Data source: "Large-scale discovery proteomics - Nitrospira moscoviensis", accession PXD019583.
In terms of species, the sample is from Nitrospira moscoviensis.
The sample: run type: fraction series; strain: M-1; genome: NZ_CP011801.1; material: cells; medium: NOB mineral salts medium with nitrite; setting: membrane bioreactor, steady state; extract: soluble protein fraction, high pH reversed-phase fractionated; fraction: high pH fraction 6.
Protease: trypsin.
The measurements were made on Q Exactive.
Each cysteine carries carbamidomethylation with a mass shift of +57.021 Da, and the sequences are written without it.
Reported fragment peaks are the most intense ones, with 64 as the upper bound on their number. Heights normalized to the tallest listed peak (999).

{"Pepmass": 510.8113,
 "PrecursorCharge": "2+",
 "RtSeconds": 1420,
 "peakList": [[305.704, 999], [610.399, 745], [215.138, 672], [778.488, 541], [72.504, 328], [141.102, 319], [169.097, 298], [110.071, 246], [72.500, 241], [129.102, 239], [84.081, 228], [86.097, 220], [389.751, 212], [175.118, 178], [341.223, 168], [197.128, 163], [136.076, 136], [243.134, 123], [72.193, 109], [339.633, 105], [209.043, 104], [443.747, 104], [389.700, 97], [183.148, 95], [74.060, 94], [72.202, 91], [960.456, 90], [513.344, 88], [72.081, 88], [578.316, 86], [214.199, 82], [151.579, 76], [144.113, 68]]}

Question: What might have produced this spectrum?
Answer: {"ELPAPIKPR": "99%"}

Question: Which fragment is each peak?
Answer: 305.704 is y(5) 2+, 610.399 is y(5), 215.138 is a(2), 778.488 is y(7), 141.102 is PA-CO internal, 169.097 is PA internal, 84.081 is imm. K-NH3, 86.097 is imm. L/I, 389.751 is y(7) 2+, 175.118 is y(1), 341.223 is y(6) 2+, 243.134 is b(2), 513.344 is y(4)

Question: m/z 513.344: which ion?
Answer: The ion at m/z 513.344 is y(4), corresponding to the last 4 residues (IKPR), charge 1+.

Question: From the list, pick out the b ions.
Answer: b2.

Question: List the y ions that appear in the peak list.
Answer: y1, y4, y5, y6 and y7.

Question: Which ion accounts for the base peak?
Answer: The ion at m/z 305.704 is y(5) 2+, corresponding to the last 5 residues (PIKPR), charge 2+.